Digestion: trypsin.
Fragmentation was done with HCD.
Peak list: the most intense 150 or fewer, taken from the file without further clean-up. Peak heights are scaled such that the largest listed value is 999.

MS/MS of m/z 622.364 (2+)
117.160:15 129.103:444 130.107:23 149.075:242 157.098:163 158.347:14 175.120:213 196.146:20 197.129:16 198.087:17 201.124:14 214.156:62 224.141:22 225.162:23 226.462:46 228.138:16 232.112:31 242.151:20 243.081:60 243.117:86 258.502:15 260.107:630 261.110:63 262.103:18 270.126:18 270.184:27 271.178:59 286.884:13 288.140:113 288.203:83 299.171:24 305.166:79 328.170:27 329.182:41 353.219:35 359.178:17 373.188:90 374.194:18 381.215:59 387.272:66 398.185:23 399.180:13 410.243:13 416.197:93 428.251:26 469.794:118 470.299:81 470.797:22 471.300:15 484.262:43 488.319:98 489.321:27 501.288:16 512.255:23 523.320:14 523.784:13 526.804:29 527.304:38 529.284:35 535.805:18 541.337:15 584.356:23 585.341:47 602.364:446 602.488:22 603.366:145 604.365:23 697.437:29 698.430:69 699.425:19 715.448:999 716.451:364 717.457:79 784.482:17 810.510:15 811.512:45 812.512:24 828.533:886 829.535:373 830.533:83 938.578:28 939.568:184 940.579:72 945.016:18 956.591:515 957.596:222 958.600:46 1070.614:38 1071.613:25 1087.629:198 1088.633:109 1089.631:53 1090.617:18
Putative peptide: GVMQILNSIIR [0.45]; else GVMQILNTVIR [0.45]
The evidence is split between these peptides.
Precursor neutral mass: 1242.713 Da
Peak annotations (best match): 129.103 -> a2, 130.107 -> a2 isotope, 157.098 -> b2, 175.120 -> y1, 201.124 -> SI internal, 214.156 -> QI-CO internal, 232.112 -> MQ-CO internal, 242.151 -> QI internal, 260.107 -> MQ internal, 261.110 -> MQ internal isotope, 270.126 -> b3-H2O, 271.178 -> y2-NH3, 288.140 -> b3, 288.203 -> y2, 359.178 -> VMQ internal, 398.185 -> b4-H2O, 416.197 -> b4, 428.251 -> ILNS internal, 469.794 -> y8-H2O++, 470.299 -> y8-H2O++ isotope, 470.797 -> y8-H2O++ 2nd isotope, 471.300 -> y8-H2O++ 3rd isotope, 488.319 -> y4, 489.321 -> y4 isotope, 501.288 -> a5, 512.255 -> b5-NH3, 529.284 -> b5, 535.805 -> y9-NH3++, 584.356 -> y5-H2O, 585.341 -> y5-NH3, 602.364 -> y5, 603.366 -> y5 isotope, 604.365 -> y5 2nd isotope, 697.437 -> y6-H2O, 698.430 -> y6-NH3, 715.448 -> y6, 716.451 -> y6 isotope, 717.457 -> y6 2nd isotope, 811.512 -> y7-NH3, 812.512 -> y7-NH3 isotope, 828.533 -> y7, 829.535 -> y7 isotope, 830.533 -> y7 2nd isotope, 938.578 -> y8-H2O, 939.568 -> y8-NH3, 940.579 -> y8-NH3 isotope, 956.591 -> y8, 957.596 -> y8 isotope, 958.600 -> y8 2nd isotope, 1070.614 -> y9-NH3, 1071.613 -> y9-NH3 isotope, 1087.629 -> y9, 1088.633 -> y9 isotope, 1089.631 -> y9 2nd isotope